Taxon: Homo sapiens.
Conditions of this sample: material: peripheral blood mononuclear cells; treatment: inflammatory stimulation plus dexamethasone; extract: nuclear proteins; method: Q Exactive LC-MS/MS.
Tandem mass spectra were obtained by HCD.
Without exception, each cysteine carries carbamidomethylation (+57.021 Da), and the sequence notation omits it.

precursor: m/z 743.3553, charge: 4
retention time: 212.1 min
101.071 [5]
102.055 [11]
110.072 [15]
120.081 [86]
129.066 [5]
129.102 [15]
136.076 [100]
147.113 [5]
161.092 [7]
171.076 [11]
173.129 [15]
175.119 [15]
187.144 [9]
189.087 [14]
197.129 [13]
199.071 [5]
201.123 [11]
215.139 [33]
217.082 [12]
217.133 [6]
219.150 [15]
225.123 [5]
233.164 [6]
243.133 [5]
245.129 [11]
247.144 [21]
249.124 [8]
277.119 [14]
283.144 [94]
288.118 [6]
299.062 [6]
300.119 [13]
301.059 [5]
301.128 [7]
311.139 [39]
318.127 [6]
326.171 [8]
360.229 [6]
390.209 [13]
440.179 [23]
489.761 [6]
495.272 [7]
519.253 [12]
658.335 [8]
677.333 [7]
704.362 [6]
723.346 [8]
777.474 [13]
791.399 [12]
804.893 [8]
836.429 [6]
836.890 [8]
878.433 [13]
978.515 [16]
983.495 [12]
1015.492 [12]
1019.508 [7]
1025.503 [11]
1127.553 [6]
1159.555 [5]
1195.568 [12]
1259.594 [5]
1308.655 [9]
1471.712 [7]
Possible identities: {"YFEITSEAPFLHYLSM[Oxidation]FSSKESQRG": "probable, 90%"}
PTMs: oxidation on M16
Precursor error: +0.5 ppm
Species: Homo sapiens
Order not shown by the fragments: Y1-F2, I4-A8, P9-L11, H12-M16, K20-G25
Peak labels: immonium Q 101.071, immonium E 102.055, immonium H 110.072, immonium F 120.081, immonium Y 136.076, TS-28 internal 161.092, TS-18 internal 171.076, LS-28 internal 173.129, IT-28 internal 187.144, TS internal 189.087, IT-18 internal 197.129, SE-18 internal 199.071, LS internal 201.123, IT internal 215.139, SE internal 217.082, PF-28 internal 217.133, EI-18 internal 225.123, EI internal 243.133, PF internal 245.129, FE-28 internal 249.124, FE internal 277.119, a2 283.144, SEA internal 288.118, TSE-18 internal 300.119, HY internal 301.128, b2 311.139, TSE internal 318.127, b3 440.179, PFLH internal 495.272, PFLHY internal 658.335, y17^3+ 677.333, y6 704.362, y7 791.399, y14-64^2+ 804.893, y14^2+ 836.890, y8 878.433, y17-64^2+ 983.495, y17^2+ 1015.492, y9 1025.503, y11-64 1195.568, y12-64 1308.655, y13-64 1471.712